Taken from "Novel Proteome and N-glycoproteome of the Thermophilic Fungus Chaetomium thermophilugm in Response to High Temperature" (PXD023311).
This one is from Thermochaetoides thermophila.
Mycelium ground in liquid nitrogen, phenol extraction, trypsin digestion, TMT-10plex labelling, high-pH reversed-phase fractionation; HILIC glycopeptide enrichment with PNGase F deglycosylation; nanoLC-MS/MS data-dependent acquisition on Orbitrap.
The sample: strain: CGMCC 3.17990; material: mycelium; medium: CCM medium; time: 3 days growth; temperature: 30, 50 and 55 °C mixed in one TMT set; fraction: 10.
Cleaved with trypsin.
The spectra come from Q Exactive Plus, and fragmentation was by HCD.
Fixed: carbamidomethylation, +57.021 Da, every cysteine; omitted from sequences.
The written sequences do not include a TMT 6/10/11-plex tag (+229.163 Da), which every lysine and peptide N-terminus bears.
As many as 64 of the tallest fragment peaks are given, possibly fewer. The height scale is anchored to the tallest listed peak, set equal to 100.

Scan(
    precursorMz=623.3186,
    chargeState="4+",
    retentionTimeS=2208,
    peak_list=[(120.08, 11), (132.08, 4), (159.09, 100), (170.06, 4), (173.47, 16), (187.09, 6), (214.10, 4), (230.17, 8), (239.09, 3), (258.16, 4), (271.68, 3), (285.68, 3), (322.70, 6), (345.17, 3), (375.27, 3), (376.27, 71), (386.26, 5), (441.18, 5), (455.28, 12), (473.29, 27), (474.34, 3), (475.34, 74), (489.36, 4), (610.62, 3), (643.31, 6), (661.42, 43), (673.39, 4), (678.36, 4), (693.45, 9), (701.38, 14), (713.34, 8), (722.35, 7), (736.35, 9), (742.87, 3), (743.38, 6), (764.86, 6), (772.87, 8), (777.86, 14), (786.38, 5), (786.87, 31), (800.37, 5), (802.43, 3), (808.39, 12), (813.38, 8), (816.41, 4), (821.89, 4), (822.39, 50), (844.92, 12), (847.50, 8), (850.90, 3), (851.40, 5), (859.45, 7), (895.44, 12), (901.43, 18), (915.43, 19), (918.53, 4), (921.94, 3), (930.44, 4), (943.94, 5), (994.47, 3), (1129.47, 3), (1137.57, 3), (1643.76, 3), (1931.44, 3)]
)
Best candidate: GVSPMTGFEQWTAWWVK + a sodium ion in place of a proton (+21.982 Da) (site open) - 90%
Observed mass: 2489.245 Da
Ions assigned:
376.27 y1
475.34 y2
661.42 y3
847.50 y4
918.53 y5
742.87 y9++
816.41 y10++
844.92 y11++
895.44 y12++
386.26 b2
473.29 b3
701.38 b5
802.43 b6
859.45 b7
1643.76 b13
322.70 y3-NH3++
455.28 b3-H2O
673.39 a5
120.08 imm F
159.09 imm W
230.17 tag ion
743.38 y9++ 13C